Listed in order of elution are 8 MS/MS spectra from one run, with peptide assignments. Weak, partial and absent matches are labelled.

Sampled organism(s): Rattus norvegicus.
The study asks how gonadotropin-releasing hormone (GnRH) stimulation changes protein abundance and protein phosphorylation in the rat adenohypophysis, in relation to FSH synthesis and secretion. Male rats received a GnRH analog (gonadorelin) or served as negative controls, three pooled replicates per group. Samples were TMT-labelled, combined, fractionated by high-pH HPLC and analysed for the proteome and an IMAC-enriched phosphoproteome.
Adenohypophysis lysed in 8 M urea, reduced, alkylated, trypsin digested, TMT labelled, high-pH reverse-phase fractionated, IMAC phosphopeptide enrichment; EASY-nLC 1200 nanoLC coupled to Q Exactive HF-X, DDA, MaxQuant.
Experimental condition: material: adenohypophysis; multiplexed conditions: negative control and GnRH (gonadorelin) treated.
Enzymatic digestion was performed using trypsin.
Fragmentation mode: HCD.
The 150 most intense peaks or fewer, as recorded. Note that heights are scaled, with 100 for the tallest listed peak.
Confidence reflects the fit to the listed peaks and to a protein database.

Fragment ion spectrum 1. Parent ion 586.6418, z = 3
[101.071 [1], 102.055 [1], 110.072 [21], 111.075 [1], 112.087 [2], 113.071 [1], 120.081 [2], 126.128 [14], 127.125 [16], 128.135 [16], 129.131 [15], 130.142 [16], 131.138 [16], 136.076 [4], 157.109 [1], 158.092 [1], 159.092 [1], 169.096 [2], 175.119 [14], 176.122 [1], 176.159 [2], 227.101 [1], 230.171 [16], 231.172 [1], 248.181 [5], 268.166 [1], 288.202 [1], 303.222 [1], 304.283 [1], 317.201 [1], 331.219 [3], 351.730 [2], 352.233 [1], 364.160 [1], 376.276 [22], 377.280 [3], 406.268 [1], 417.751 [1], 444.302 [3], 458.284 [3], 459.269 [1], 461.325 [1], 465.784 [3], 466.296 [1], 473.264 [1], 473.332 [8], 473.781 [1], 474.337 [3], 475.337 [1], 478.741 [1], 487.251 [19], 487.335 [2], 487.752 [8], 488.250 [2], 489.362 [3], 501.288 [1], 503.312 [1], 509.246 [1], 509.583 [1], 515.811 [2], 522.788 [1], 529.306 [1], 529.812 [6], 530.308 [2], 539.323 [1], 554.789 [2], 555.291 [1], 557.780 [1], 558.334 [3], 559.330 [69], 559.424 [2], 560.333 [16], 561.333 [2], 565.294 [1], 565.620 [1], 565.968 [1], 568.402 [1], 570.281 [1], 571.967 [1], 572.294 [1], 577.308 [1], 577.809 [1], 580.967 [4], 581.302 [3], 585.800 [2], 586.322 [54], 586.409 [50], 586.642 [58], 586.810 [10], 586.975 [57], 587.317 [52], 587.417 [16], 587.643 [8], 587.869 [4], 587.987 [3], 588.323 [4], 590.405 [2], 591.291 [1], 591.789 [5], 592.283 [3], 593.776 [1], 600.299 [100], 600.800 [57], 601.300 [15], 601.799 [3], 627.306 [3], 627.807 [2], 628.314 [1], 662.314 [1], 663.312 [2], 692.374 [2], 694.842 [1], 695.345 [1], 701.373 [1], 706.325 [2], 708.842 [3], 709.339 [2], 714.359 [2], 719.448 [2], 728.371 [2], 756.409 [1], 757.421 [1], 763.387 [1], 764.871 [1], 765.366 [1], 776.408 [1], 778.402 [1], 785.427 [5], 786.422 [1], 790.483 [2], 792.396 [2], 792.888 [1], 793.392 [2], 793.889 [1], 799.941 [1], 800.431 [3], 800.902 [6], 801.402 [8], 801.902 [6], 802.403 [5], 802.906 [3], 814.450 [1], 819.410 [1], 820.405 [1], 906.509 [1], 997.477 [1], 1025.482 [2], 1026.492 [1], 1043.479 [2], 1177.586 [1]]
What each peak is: -
Suggested sequence: no peptide assigned

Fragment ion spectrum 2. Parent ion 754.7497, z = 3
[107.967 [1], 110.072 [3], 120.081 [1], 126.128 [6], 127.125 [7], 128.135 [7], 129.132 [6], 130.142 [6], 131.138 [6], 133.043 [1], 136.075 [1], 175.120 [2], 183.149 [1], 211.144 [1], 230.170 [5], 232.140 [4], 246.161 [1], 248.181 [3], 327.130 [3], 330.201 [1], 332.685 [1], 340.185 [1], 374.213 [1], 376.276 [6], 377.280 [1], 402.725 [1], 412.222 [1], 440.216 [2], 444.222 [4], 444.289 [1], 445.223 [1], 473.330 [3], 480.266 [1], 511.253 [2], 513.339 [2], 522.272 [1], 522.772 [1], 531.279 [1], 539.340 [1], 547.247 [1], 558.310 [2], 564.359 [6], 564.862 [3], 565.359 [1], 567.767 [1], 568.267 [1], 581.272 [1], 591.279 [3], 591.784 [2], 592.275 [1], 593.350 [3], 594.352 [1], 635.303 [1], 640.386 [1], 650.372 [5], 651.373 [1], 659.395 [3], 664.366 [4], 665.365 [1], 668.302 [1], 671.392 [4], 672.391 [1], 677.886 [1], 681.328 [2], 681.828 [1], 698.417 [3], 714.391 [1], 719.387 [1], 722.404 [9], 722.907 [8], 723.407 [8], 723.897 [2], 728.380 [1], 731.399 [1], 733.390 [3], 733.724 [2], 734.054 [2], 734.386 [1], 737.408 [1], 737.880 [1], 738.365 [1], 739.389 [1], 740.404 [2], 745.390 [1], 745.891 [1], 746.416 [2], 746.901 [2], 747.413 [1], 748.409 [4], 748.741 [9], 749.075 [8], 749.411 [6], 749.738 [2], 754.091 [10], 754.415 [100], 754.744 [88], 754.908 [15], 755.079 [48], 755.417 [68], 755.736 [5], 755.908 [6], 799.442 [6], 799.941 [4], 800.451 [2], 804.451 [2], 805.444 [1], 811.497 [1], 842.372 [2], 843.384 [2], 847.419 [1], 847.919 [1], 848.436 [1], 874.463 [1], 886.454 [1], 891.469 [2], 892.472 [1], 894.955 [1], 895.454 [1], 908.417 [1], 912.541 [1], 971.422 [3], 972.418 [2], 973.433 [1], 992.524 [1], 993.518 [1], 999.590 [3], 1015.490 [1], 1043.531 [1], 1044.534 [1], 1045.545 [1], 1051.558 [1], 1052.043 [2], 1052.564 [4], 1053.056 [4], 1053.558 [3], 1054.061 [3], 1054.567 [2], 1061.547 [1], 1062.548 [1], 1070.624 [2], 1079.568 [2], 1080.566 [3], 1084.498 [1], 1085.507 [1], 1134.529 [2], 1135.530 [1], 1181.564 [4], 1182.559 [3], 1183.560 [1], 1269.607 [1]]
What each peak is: 754.415 -> parent^3 | 754.744 -> parent^3+i | 755.417 -> parent^3+3i | 755.079 -> parent^3+2i | 748.741 -> parent-NH3^3 | 749.075 -> parent-NH3^3+i | 128.135 -> tag reporter | 127.125 -> tag reporter | 376.276 -> y1 | 131.138 -> tag reporter | 126.128 -> tag reporter | 799.442 -> y12^2 | 130.142 -> tag reporter | 129.132 -> tag reporter | 749.411 -> parent-NH3^3+2i | 564.359 -> y8^2 | 230.170 -> tag ion | 799.941 -> y12^2+i | 748.409 -> parent-H2O^3 | 664.366 -> b3 | 564.862 -> y8^2+i | 473.330 -> y2 | 1134.529 -> b7 | 681.328 -> b9^2 | 567.767 -> b7^2 | 1135.530 -> b7+i | 665.365 -> b3+i | 677.886 -> y10-NH3^2 | 136.075 -> Y immonium | 565.359 -> y8^2+2i | 332.685 -> b3^2 | 895.454 -> b13^2+i | 737.880 -> b10^2 | 894.955 -> b13^2 | 886.454 -> b13-NH3^2 | 568.267 -> b7^2+i | 848.436 -> y13-NH3^2 | 681.828 -> b9^2+i | 377.280 -> y1+i
Suggested sequence: [TMT6plex]-YRDPEEDLNLASRPK[TMT6plex] as its M+1 isotope
Confidence: 98%

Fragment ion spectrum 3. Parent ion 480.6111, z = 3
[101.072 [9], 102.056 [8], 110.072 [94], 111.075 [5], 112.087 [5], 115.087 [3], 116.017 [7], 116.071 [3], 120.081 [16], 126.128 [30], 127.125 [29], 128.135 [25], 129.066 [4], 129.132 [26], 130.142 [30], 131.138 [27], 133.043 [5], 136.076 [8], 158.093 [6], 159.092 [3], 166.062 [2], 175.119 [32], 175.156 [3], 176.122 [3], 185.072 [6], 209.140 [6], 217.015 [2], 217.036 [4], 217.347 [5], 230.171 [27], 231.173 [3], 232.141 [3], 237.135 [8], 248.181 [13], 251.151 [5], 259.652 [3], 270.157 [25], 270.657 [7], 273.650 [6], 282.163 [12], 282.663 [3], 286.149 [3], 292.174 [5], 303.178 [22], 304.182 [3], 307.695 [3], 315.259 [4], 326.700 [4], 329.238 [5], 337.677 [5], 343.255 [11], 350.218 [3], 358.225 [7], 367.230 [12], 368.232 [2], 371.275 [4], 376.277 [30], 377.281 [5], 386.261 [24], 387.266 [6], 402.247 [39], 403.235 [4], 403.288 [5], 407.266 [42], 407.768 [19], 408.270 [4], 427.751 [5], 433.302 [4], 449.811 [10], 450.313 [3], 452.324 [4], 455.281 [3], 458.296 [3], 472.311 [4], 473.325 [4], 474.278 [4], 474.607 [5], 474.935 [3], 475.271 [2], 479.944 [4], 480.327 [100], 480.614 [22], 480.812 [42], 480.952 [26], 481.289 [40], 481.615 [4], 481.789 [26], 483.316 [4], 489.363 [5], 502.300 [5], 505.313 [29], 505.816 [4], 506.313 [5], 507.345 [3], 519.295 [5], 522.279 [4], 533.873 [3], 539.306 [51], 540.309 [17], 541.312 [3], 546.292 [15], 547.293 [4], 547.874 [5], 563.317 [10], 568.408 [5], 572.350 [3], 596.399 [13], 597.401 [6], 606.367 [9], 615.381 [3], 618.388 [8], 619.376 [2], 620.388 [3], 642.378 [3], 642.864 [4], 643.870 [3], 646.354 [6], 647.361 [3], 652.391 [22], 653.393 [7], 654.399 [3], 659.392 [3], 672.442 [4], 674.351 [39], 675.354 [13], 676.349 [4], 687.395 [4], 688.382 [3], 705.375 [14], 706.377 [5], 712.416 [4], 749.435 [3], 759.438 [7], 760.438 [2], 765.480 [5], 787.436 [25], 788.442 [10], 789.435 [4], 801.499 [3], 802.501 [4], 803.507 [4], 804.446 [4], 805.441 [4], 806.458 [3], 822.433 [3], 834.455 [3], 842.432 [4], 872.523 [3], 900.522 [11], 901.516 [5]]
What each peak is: 110.072 -> H immonium | 539.306 -> y5 | 674.351 -> b4 | 402.247 -> y4 | 175.119 -> y1 | 130.142 -> tag reporter | 126.128 -> tag reporter | 127.125 -> tag reporter | 230.171 -> tag ion | 131.138 -> tag reporter | 129.132 -> tag reporter | 128.135 -> tag reporter | 787.436 -> b5 | 270.157 -> y5^2 | 386.261 -> b2 | 652.391 -> y6 | 303.178 -> y3 | 540.309 -> y5+i | 546.292 -> b3 | 675.354 -> b4+i | 900.522 -> b6 | 788.442 -> b5+i | 101.072 -> Q immonium | 237.135 -> internal HV | 653.393 -> y6+i | 270.657 -> y5^2+i | 759.438 -> a5 | 387.266 -> b2+i | 646.354 -> a4 | 158.093 -> y1-NH3 | 209.140 -> internal HV-CO | 111.075 -> H immonium+i | 519.295 -> b7^2 | 765.480 -> y7 | 133.043 -> C(cam) immonium | 251.151 -> internal LH | 474.607 -> parent-NH3^3 | 329.238 -> b1 | 112.087 -> R-NH3 immonium | 547.293 -> b3+i | 129.066 -> internal AG | 522.279 -> y5-NH3 | 326.700 -> y6^2 | 474.278 -> parent-H2O^3 | 232.141 -> y2 | 176.122 -> y1+i | 304.182 -> y3+i | 350.218 -> internal LHV | 286.149 -> y3-NH3 | 647.361 -> a4+i | 872.523 -> a6 | 541.312 -> y5+2i | 231.173 -> tag ion+i | 654.399 -> y6+2i | 760.438 -> a5+i
Suggested sequence: [TMT6plex]-VGC[Carbamidomethyl]QLLHVAGR as its M+1 isotope
Confidence: 99%

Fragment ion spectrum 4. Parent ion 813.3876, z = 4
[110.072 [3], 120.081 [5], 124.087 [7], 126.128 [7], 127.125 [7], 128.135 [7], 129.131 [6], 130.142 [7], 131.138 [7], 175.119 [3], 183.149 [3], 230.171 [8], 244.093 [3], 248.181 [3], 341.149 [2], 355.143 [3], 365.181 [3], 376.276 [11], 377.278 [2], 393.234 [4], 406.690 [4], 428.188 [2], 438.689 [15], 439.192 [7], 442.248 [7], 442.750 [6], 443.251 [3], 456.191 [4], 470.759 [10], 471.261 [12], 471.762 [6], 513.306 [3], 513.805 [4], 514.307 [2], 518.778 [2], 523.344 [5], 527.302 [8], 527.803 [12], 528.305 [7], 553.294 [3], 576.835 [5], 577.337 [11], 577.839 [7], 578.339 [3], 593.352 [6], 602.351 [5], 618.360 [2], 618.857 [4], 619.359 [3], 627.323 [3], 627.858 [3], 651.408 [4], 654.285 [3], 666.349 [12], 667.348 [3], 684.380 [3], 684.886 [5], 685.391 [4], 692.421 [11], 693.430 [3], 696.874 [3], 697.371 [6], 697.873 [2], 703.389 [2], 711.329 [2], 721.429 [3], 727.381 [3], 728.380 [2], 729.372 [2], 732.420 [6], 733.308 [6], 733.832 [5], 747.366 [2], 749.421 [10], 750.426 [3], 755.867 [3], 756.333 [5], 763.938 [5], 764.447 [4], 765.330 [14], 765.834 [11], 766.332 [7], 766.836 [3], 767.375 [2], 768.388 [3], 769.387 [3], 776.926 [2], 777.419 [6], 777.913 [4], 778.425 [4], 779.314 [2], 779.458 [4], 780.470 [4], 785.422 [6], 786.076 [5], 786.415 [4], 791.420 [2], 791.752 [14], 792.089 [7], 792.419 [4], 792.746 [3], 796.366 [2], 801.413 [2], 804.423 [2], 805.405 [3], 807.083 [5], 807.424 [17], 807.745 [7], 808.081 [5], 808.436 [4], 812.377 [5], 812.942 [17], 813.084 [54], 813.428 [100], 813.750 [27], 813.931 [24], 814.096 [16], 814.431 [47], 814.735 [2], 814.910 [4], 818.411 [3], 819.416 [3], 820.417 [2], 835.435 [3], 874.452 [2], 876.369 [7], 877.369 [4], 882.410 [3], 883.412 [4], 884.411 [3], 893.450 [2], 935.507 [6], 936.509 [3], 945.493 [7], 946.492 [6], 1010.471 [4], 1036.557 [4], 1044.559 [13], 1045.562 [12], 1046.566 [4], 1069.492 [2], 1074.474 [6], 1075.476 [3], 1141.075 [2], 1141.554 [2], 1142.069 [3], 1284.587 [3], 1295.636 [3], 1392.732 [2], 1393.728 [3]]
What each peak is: 438.689 -> y7^2 | 765.330 -> y13^2 | 692.421 -> b4 | 765.834 -> y13^2+i | 230.171 -> tag ion | 128.135 -> tag reporter | 766.332 -> y13^2+2i | 127.125 -> tag reporter | 876.369 -> y7 | 130.142 -> tag reporter | 126.128 -> tag reporter | 439.192 -> y7^2+i | 131.138 -> tag reporter | 1074.474 -> y9 | 129.131 -> tag reporter | 593.352 -> b3 | 935.507 -> b6 | 812.377 -> y7-CH4SO | 756.333 -> y13-H2O^2 | 1010.471 -> y9-CH4SO | 393.234 -> b1 | 406.690 -> y7-CH4SO^2 | 1036.557 -> b7 | 877.369 -> y7+i | 693.430 -> b4+i | 175.119 -> y1 | 936.509 -> b6+i | 1075.476 -> y9+i | 766.836 -> y13^2+3i | 1295.636 -> b10 | 779.314 -> y6
Suggested sequence: [TMT6plex]-YSLVDQTSGDQSPLPPC[Carbamidomethyl]TPTPPC[Carbamidomethyl]AEM[Oxidation]R as its M+1 isotope
Confidence: 80%
Runners-up: [TMT6plex]-YSLVDQTSGDQSPLPPC[Carbamidomethyl]TPTPP[Oxidation]C[Carbamidomethyl]AEMR as its M+1 isotope (confidence 5%)

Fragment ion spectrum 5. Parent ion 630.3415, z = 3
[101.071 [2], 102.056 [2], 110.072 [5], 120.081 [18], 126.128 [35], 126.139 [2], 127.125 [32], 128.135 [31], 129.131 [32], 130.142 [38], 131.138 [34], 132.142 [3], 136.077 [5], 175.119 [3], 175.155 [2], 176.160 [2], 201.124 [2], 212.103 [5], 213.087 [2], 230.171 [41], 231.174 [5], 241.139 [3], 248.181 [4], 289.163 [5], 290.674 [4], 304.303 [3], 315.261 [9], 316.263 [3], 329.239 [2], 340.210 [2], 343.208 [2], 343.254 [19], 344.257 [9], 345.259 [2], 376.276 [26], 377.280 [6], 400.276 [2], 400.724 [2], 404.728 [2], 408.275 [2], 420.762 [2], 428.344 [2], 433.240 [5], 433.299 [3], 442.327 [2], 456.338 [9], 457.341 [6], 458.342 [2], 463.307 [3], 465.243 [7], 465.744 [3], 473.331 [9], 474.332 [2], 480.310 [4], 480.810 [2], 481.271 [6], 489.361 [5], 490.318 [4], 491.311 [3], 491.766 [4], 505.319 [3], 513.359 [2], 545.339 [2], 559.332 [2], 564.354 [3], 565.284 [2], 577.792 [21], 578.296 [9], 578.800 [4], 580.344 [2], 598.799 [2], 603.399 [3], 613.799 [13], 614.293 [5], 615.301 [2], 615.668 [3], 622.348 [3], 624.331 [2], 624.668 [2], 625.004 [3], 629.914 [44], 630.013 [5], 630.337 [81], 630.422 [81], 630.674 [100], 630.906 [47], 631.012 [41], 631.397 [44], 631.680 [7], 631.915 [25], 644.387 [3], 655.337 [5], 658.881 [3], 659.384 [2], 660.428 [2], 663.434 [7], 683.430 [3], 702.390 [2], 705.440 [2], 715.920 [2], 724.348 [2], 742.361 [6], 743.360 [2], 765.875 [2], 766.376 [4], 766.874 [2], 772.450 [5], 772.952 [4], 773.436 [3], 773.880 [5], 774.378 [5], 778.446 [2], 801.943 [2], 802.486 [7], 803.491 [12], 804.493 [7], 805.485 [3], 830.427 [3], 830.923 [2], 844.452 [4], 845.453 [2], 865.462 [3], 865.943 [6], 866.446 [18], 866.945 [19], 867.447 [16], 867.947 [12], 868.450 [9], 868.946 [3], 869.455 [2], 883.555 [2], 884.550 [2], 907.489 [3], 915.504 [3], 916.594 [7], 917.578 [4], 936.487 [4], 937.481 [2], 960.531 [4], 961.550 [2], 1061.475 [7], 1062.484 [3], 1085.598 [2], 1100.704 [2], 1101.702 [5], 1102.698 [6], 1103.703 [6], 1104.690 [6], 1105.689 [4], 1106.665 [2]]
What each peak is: 630.674 -> parent^3+i | 630.337 -> parent^3 | 230.171 -> tag ion | 631.012 -> parent^3+2i | 130.142 -> tag reporter | 126.128 -> tag reporter | 131.138 -> tag reporter | 127.125 -> tag reporter | 129.131 -> tag reporter | 128.135 -> tag reporter | 376.276 -> y1 | 343.254 -> b1 | 120.081 -> F immonium | 344.257 -> b1+i | 315.261 -> a1 | 465.243 -> y6^2 | 377.280 -> y1+i | 231.174 -> tag ion+i | 773.880 -> y12^2 | 774.378 -> y12^2+i | 960.531 -> b7 | 316.263 -> a1+i | 564.354 -> y3 | 465.744 -> y6^2+i | 463.307 -> y2 | 625.004 -> parent-H2O^3+2i | 132.142 -> tag reporter+i | 624.331 -> parent-H2O^3 | 513.359 -> b3 | 660.428 -> b4 | 624.668 -> parent-H2O^3+i | 101.071 -> Q immonium | 345.259 -> b1+2i | 400.276 -> b2 | 778.446 -> y5
Suggested sequence: [TMT6plex]-IGIFGQDEDVTSK[TMT6plex] plus a sodium ion in place of a proton (+21.982 Da), site not determined
Confidence: 90%

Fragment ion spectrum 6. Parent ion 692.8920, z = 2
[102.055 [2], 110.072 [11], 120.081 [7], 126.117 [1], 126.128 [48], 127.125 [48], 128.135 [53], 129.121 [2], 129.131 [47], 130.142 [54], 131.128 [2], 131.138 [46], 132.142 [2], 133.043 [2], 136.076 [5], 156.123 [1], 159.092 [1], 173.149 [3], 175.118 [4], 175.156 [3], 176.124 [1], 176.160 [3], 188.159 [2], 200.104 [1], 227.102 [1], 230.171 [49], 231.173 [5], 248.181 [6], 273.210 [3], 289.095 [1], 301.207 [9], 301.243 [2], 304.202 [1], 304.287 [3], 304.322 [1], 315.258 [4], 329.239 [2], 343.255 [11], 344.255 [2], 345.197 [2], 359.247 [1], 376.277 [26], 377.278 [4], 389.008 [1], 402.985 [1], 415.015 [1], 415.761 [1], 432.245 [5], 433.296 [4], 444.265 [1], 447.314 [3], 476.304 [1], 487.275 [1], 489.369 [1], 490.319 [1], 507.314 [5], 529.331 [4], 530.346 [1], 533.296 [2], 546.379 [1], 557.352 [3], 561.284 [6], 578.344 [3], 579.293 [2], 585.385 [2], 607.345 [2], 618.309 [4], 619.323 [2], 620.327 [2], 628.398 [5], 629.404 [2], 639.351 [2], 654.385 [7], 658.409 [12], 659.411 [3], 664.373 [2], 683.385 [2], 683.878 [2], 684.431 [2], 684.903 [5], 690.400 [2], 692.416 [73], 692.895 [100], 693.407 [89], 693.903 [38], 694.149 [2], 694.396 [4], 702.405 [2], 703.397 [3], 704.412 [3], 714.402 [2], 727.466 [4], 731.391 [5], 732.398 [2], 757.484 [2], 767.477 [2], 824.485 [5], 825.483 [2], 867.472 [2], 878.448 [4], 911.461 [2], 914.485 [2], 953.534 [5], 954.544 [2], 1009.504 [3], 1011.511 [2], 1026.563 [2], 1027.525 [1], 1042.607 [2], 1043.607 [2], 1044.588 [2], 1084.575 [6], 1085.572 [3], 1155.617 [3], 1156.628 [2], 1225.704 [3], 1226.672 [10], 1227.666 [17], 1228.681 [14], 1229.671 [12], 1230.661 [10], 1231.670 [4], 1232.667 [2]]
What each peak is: 130.142 -> tag reporter | 128.135 -> tag reporter | 230.171 -> tag ion | 126.128 -> tag reporter | 127.125 -> tag reporter | 129.131 -> tag reporter | 131.138 -> tag reporter | 376.277 -> y1 | 301.207 -> b1 | 654.385 -> y3 | 120.081 -> F immonium | 561.284 -> b3 | 1084.575 -> y7 | 731.391 -> b5 | 824.485 -> y5 | 507.314 -> y2 | 231.173 -> tag ion+i | 432.245 -> b2 | 953.534 -> y6 | 618.309 -> b4 | 878.448 -> b6 | 377.278 -> y1+i | 273.210 -> a1 | 703.397 -> a5 | 1009.504 -> b7 | 1085.572 -> y7+i | 825.483 -> y5+i | 533.296 -> a3 | 732.398 -> b5+i | 102.055 -> E immonium | 132.142 -> tag reporter+i | 954.544 -> y6+i | 767.477 -> y4 | 126.117 -> tag reporter | 359.247 -> y1-NH3
Suggested sequence: [TMT6plex]-AMEGIFMK[TMT6plex]
Confidence: 99%

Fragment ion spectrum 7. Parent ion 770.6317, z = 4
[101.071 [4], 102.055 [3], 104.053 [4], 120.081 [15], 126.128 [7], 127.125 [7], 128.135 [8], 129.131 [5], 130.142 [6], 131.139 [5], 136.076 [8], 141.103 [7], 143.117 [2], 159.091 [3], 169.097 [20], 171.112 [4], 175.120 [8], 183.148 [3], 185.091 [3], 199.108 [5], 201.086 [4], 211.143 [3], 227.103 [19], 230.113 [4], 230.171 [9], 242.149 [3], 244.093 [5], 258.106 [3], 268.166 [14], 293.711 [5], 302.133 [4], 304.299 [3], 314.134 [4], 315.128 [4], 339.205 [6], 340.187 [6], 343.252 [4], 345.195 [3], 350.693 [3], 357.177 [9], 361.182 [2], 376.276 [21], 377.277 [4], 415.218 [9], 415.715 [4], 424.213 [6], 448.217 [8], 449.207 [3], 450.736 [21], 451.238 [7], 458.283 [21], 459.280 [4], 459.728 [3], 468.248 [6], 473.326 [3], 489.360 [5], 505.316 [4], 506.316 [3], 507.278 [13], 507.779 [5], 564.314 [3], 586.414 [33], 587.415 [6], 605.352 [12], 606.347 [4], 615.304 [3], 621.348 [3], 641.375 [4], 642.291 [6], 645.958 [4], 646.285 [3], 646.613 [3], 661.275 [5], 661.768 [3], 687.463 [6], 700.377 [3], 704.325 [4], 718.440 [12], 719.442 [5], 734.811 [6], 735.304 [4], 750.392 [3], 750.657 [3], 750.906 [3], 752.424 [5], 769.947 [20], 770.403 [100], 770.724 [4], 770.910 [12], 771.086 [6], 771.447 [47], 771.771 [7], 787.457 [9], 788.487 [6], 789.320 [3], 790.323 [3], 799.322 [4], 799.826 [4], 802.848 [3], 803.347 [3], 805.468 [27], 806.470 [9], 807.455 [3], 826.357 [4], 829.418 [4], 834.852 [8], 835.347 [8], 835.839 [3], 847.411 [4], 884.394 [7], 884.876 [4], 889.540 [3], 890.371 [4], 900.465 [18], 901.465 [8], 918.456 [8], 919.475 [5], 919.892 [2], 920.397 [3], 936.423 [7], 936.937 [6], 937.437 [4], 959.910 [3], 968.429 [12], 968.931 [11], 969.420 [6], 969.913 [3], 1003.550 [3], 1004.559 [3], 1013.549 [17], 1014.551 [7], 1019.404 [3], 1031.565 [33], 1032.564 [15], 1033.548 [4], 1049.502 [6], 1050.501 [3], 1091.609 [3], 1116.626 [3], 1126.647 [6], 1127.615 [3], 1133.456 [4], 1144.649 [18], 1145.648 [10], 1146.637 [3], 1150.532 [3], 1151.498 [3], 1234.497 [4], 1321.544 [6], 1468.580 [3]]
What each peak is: 1031.565 -> b7 | 805.468 -> b5 | 458.283 -> b2 | 1144.649 -> b8 | 1013.549 -> b7-H2O | 1032.564 -> b7+i | 120.081 -> F immonium | 268.166 -> internal PAV | 605.352 -> b3 | 718.440 -> b4 | 968.429 -> y18^2 | 968.931 -> y18^2+i | 1145.648 -> b8+i | 787.457 -> b5-H2O | 230.171 -> tag ion | 806.470 -> b5+i | 835.347 -> y15^2+i | 175.120 -> y1 | 448.217 -> y4 | 128.135 -> tag reporter | 834.852 -> y15^2 | 126.128 -> tag reporter | 127.125 -> tag reporter | 1014.551 -> b7-H2O+i | 884.394 -> y16^2 | 340.187 -> internal PEL | 1126.647 -> b8-H2O | 468.248 -> internal PAVAE | 130.142 -> tag reporter | 1321.544 -> y12 | 734.811 -> y13^2 | 339.205 -> internal PAVA | 642.291 -> y6 | 661.275 -> y12^2 | 129.131 -> tag reporter | 131.139 -> tag reporter | 719.442 -> b4+i | 645.958 -> y18^3 | 890.371 -> y8 | 314.134 -> internal SPE | 799.322 -> y14^2 | 104.053 -> M immonium | 1133.456 -> y10 | 799.826 -> y14^2+i | 1234.497 -> y11 | 343.252 -> b1 | 790.323 -> y14-H2O^2 | 789.320 -> y7 | 242.149 -> internal AVA | 803.347 -> y15-CH4SO^2+i | 920.397 -> y17^2+i | 102.055 -> E immonium | 802.848 -> y15-CH4SO^2 | 1127.615 -> b8-NH3 | 959.910 -> y18-NH3^2 | 919.892 -> y17^2 | 361.182 -> y3
Suggested sequence: [TMT6plex]-LN[Deamidated]FLSPELPAVAEFSTNETM[Oxidation]GHSADR
Confidence: 99%

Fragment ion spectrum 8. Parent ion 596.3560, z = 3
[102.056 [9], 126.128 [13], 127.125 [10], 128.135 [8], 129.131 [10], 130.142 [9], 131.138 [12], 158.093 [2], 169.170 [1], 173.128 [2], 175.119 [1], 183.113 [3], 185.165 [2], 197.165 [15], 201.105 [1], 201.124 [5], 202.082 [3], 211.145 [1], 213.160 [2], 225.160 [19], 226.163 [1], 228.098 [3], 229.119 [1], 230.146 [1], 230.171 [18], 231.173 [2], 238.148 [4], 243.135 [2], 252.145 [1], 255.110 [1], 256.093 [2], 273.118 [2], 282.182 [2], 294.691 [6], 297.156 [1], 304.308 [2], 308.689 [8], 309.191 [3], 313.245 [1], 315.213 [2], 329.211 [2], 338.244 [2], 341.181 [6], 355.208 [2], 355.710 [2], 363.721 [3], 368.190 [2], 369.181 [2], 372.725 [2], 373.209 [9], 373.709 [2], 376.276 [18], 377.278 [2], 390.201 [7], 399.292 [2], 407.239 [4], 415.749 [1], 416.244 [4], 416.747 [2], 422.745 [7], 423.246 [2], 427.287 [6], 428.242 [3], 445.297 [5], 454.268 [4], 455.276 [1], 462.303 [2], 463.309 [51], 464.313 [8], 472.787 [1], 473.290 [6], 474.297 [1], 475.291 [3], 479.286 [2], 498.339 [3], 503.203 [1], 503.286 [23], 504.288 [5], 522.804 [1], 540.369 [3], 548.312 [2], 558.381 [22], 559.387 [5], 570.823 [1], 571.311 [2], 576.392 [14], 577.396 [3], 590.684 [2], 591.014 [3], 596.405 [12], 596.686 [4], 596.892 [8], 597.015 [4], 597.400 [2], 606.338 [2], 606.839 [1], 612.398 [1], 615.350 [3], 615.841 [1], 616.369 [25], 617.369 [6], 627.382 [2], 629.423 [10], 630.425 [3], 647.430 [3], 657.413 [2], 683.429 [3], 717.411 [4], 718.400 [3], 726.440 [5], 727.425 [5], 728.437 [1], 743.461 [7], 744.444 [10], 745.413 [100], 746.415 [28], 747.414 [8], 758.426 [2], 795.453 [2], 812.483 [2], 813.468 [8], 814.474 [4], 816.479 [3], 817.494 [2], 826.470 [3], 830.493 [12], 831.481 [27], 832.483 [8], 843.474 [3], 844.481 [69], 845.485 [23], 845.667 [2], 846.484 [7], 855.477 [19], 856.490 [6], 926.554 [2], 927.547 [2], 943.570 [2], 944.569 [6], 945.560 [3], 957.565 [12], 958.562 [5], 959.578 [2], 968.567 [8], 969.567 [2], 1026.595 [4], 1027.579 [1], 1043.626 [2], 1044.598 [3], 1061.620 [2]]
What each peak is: -
Suggested sequence: no confident match